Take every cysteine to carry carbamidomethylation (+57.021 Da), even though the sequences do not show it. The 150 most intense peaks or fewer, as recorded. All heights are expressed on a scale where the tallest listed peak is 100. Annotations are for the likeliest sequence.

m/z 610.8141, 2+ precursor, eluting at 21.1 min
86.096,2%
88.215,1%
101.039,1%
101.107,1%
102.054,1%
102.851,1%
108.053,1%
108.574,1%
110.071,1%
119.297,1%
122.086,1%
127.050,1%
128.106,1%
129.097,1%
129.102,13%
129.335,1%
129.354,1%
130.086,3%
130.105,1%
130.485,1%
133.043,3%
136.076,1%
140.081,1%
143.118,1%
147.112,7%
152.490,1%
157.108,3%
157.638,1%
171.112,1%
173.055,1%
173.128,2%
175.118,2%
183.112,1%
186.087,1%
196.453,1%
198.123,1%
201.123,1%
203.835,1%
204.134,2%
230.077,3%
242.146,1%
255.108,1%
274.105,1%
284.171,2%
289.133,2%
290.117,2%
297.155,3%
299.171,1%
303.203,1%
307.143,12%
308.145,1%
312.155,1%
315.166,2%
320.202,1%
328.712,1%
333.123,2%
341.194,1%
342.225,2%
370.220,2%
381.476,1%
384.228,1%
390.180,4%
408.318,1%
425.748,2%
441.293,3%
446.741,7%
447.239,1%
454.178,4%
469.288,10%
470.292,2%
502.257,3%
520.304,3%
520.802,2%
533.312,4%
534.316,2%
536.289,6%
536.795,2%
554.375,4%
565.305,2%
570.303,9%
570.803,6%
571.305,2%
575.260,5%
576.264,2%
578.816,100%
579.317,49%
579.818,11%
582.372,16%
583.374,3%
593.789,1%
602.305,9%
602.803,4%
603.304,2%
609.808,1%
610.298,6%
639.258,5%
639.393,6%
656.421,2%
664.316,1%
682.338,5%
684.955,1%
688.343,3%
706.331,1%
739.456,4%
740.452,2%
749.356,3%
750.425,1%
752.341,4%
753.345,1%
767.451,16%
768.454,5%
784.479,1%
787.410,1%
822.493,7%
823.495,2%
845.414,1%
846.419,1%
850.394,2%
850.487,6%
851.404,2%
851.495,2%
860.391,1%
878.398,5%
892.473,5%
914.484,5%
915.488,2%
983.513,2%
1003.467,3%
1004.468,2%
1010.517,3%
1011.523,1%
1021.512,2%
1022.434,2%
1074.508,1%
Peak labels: y1 +K (147.112), y2 +C (307.143), y3 +M[Oxidation] (454.178), y5 +GQ (639.258), y6 +L (752.341), y7 +V (851.404), b3 +RNV (370.220), b4 +V (469.288), b5 +L (582.372), b6 +G (639.393), b6++ (320.202), b7 +Q (767.451), b7++ (384.228), b8 +M[Oxidation] (914.484), b9 +C (1074.508), y1-H2O (129.102), y1-NH3 (130.086), y2-H2O (289.133), y2-NH3 (290.117), y3-CH4SO (390.180), y5-CH4SO (575.260), y6-CH4SO (688.343), y7-CH4SO (787.410), b7-NH3 (750.425), b8-CH4SO (850.487), b9-CH4SO (1010.517), a3 (342.225), a4 (441.293), a5 (554.375), a7 (739.456), precursor-CH4SO++ (578.816), precursor-NH3++ (602.305), internal-LGQ (299.171), internal-GQM[Oxidation] (333.123), L/I immonium (86.096), K immonium (101.107), C(cam) immonium (133.043), y2 isotope (308.145), b4 isotope (470.292), y5-CH4SO isotope (576.264), precursor-CH4SO++ isotope (579.317), precursor-CH4SO++ 2nd isotope (579.818), b5 isotope (583.374), precursor-NH3++ isotope (602.803), precursor-NH3++ 2nd isotope (603.304), y6 isotope (753.345), b7 isotope (768.454), b8-CH4SO isotope (851.495), b8 isotope (915.488), b9-CH4SO isotope (1011.523)
Match: RNVVLGQM[Oxidation]CK, confident, 99%
Mods: oxidation on M8 | Calculated mass: 1219.6165 Da | Precursor error: -2.4 ppm | Share of listed intensity explained: 69% | Precursor neutral mass: 1219.614 Da

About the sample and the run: organism=Prevotella intermedia ATCC 25611 = DSM 20706. The proteins had been digested by trypsin. Instrument = Orbitrap Fusion Lumos.